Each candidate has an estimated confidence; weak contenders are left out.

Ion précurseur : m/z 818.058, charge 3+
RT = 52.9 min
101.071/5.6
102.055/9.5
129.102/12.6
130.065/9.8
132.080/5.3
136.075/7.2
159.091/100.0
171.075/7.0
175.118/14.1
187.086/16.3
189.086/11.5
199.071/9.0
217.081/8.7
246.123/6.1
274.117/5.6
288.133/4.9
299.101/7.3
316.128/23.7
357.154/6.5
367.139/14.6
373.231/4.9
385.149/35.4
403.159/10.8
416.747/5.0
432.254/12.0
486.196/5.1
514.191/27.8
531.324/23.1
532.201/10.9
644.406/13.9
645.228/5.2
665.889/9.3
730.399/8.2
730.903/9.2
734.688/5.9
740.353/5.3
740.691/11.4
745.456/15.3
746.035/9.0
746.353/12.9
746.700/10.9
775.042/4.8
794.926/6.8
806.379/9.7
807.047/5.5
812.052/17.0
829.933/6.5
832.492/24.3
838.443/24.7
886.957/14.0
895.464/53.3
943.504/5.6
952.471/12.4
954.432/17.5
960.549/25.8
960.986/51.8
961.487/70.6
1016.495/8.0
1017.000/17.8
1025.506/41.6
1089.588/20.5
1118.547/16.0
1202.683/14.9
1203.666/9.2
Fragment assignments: 175.118 is y1 | 432.254 is y3 | 531.324 is y4 | 644.406 is y5 | 745.456 is y6 | 373.231 is y6²⁺ | 832.492 is y7 | 416.747 is y7²⁺ | 960.549 is y8 | 1089.588 is y9 | 1202.683 is y10 | 665.889 is y11²⁺ | 730.399 is y12²⁺ | 794.926 is y13²⁺ | 838.443 is y14²⁺ | 895.464 is y15²⁺ | 960.986 is y16²⁺ | 1025.506 is y17²⁺ | 1118.547 is y18²⁺ | 746.035 is y18³⁺ | 775.042 is y19³⁺ | 217.081 is b2 | 403.159 is b3 | 532.201 is b4 | 829.933 is y14-NH3²⁺ | 886.957 is y15-NH3²⁺ | 952.471 is y16-NH3²⁺ | 1016.495 is y17-H2O²⁺ | 1017.000 is y17-NH3²⁺ | 199.071 is b2-H2O | 385.149 is b3-H2O | 514.191 is b4-H2O | 645.228 is b5-H2O | 102.055 is a1 | 189.086 is a2 | 812.052 is parent-H2O³⁺ | 246.123 is internal SW-CO | 274.117 is internal SW | 288.133 is internal WE-CO | 316.128 is internal WE | 101.071 is imm(Q) | 159.091 is imm(W) | 730.903 is y12²⁺ 13C | 961.487 is y16²⁺ 13C
Candidate: ESWEMNSEEKLEQSTIVKER (almost certain)
Theoretical neutral mass: 2451.1588 Da; Backbone bonds with an ion: 18 of 19; From protein: Peptidyl-prolyl cis-trans isomerase FKBP4 (FKBP4, Q02790); Order taken from the database: K18-E19

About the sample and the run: Origin (species): Homo sapiens. Recorded for this sample: extract: whole proteome; method: triplex SILAC (light/medium/heavy), basic reversed-phase fractionation, Q Exactive; silac mix: light lenalidomide 1 uM, medium lenalidomide 10 uM, heavy DMSO; fraction: 15. Digestion of the proteins employed trypsin. Method used for fragmentation: HCD.